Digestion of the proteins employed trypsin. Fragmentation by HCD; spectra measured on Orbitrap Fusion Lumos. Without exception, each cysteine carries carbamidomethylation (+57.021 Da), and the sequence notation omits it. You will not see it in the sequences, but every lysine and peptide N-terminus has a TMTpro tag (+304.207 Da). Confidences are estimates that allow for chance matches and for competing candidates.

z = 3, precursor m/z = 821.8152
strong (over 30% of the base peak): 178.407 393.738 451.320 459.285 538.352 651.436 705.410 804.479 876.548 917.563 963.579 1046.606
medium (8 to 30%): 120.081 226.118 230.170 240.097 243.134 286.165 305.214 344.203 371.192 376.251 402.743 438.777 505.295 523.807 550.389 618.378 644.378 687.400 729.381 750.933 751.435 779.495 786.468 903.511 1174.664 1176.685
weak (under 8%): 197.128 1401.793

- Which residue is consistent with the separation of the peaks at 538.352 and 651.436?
  Peak-to-peak difference 113.084; matches leucine or isoleucine (L/I), residue mass 113.084.

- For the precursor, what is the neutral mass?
  A neutral mass of 2462.424 Da follows from (m/z − 1.00728) × 3.

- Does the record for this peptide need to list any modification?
  The answer is no.

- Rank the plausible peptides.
  AELSVLEQLNVSPQISK 0.99

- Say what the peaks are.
  226.118 is internal PQ | 243.134 is internal EL | 305.214 is whole tag | 371.192 is internal LEQ | 376.251 is b1+ | 438.777 is y5++ | 451.320 is y1+ | 505.295 is b2+ | 538.352 is y2+ | 618.378 is b3+ | 651.436 is y3+ | 687.400 is b4-H2O+ | 705.410 is b4+ | 779.495 is y4+ | 786.468 is b5-H2O+ | 804.479 is b5+ | 876.548 is y5+ | 917.563 is b6+ | 963.579 is y6+ | 1046.606 is b7+ | 1174.664 is b8+ | 1176.685 is y8+ | 1401.793 is b10+

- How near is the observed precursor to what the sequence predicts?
  The calculated m/z equals 821.8153; accordingly, the error equals -0.1 ppm.

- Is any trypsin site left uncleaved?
  There are none.

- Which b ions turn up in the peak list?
  b1, b2, b3, b4, b5, b6, b7, b8 and b10.

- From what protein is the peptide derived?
  tRNA (guanine(37)-N(1))-methyltransferase (TRMT5, Q32P41), residues 154 to 170.